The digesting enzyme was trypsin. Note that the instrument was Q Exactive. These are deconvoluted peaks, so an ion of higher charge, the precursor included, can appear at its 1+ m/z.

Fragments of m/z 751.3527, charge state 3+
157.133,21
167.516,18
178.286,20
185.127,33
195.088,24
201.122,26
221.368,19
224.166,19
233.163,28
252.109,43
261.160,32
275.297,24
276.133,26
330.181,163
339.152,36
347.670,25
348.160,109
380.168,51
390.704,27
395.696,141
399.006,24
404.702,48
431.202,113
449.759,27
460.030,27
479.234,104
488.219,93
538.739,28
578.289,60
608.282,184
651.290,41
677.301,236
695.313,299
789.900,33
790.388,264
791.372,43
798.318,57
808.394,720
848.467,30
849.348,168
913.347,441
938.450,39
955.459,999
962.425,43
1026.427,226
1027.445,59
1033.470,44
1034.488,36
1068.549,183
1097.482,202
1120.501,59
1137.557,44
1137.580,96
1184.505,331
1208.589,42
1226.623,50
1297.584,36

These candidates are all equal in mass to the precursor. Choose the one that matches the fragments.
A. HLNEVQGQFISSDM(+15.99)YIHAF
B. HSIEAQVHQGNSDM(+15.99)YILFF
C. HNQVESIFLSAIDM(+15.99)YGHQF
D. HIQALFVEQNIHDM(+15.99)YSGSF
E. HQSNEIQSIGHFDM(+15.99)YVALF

HNQVESIFLSAIDM(+15.99)YGHQF, option C. b and y ions that find a matching peak: 0 for A, 0 for B, 21 for C, 0 for D and 1 for E.

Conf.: firm
Marked peaks: {"955.459": "b8+", "808.394": "b7+", "913.347": "y7+", "1184.505": "y10+", "695.313": "b6+", "790.388": "b7-H2O+", "677.301": "b6-H2O+", "1026.427": "y8+", "1097.482": "y9+", "608.282": "b5+", "1068.549": "b9+", "849.348": "y7-CH4SO+", "395.696": "b7-H2O++", "431.202": "y3+", "348.160": "b6++", "479.234": "b4+", "1137.580": "b10-H2O+", "488.219": "y4+", "578.289": "b10++", "1120.501": "y10-CH4SO+", "798.318": "y6+", "380.168": "b3+", "1226.623": "b11+", "404.702": "b7++", "1033.470": "y9-CH4SO+", "791.372": "b7-NH3+", "252.109": "b2+", "1208.589": "b11-H2O+", "651.290": "y5+", "938.450": "b8-NH3+", "1297.584": "y11+", "339.152": "b6-H2O++", "185.127": "internal-AI", "261.160": "internal-IF", "233.163": "internal-IF-CO", "276.133": "y2-H2O+", "201.122": "internal-SI", "195.088": "internal-GH", "157.133": "internal-AI-CO"}